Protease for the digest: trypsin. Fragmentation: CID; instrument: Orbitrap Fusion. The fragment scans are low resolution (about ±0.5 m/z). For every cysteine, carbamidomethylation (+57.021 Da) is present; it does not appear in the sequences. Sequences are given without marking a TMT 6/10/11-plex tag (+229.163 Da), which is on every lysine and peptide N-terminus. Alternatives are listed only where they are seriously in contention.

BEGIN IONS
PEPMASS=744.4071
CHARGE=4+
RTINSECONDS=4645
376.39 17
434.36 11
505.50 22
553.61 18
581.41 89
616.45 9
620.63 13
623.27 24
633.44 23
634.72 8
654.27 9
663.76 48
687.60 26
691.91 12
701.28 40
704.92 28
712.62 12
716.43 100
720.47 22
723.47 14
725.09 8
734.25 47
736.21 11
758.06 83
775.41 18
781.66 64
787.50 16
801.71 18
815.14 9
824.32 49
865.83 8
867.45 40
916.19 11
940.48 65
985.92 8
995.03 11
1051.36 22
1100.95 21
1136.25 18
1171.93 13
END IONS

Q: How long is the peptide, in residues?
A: Length: 20 residues.

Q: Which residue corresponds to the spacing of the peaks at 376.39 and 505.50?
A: A residue mass of 129.04, that of glutamate (E), matches the observed gap of 129.11.

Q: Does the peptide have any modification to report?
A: No reportable modification.

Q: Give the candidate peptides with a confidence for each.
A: CATPLKDEERAEEIVAAQEK (almost certain)

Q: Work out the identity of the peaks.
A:
- y1, 376.39
- y2, 505.50
- y3-NH3 or y14+++, 616.45
- b12+++, 620.63
- b7++ or y9++, 623.27
- y3, 633.44
- b13+++, 663.76
- b8++ or y4-NH3, 687.60
- b14+++, 701.28
- b15+++, 734.25
- b16+++, 758.06
- y5, 775.41
- b17+++, 781.66
- y12++, 801.71
- b18+++, 824.32
- b19+++, 867.45
- b14++, 1051.36
- b15++, 1100.95
- b16++, 1136.25
- b17++, 1171.93

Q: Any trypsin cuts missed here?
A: After K6 and R10; 2 in total.